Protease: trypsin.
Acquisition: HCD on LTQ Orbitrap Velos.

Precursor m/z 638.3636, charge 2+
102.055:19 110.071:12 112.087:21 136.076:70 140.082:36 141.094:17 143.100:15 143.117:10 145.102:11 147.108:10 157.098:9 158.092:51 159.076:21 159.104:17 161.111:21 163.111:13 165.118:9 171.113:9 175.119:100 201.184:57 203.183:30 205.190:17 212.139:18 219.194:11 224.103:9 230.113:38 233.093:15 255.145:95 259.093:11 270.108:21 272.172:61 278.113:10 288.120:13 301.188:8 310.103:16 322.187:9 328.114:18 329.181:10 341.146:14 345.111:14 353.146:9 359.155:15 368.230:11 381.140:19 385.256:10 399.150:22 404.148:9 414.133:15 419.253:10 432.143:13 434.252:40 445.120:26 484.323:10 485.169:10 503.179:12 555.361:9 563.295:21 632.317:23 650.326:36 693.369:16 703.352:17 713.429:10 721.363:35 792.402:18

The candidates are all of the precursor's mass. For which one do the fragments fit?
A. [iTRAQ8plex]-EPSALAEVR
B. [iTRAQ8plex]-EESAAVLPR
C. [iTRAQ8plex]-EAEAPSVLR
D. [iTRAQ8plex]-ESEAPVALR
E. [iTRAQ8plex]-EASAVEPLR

Answer: B, [iTRAQ8plex]-EESAAVLPR. The b and y ions that match come to 2 for A, 11 for B, 2 for C, 5 for D and 3 for E.

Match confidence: confident
Matched peaks: 102.055 (imm E), 112.087 (imm R-NH3), 158.092 (y1-NH3), 175.119 (y1), 230.113 (SAA internal), 255.145 (y2-NH3), 270.108 (ESA-H2O internal), 272.172 (y2), 288.120 (ESA internal), 329.181 (SAAV internal), 359.155 (ESAA internal), 368.230 (y3-NH3), 385.256 (y3), 434.252 (b1), 484.323 (y4), 555.361 (y5), 563.295 (b2), 632.317 (b3-H2O), 650.326 (b3), 693.369 (a4), 703.352 (b4-H2O), 713.429 (y7), 721.363 (b4), 792.402 (b5)